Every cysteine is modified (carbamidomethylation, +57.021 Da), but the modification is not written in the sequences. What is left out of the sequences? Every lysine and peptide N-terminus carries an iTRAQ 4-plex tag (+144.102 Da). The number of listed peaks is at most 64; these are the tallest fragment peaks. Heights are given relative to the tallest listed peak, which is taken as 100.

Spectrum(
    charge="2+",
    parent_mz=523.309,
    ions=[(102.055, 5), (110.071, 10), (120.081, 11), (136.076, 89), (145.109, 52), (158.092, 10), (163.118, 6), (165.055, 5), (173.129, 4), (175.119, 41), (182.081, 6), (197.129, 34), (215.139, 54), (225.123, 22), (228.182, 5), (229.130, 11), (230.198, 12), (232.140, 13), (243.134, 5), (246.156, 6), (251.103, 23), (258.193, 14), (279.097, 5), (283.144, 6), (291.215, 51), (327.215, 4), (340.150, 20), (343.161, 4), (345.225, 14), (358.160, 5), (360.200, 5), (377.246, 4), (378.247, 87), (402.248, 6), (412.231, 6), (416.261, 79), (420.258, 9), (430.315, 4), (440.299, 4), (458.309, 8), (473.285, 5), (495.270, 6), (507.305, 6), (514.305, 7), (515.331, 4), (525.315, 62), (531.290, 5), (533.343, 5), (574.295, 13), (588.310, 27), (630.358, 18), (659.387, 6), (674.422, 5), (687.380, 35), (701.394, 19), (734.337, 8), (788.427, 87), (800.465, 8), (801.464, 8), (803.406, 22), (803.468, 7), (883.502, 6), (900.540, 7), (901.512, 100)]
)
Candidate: LSIGDGIAR 0.99
Theoretical neutral mass: 1044.6049 Da
Source protein: ATP synthase F(1) complex subunit alpha, mitochondrial (Atp5f1a, Q03265)
Position in protein: 75-83
Measured neutral mass: 1044.603 Da
Cleavage: one end was not made by the enzyme
Peak assignments:
788.43 → y8
416.26 → y4
145.11 → cleaved tag
175.12 → y1
687.38 → b6
588.31 → y6
701.39 → y7
630.36 → b5
258.19 → b1
345.23 → b2
230.20 → a1
229.13 → y2-NH3
158.09 → y1-NH3
801.46 → b7 13C
458.31 → b3
800.47 → b7
514.31 → parent-H2O²⁺
246.16 → y2
659.39 → a6
531.29 → y5
430.32 → a3
343.16 → int IGDG
515.33 → b4
327.22 → b2-H2O
440.30 → b3-H2O

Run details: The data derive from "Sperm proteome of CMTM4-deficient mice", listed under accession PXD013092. Source organism: Mus musculus. Experimental condition: material: sperm; itraq mix: Cmtm4 knockout and wild type. The digest was prepared with trypsin. Instrument = Q Exactive.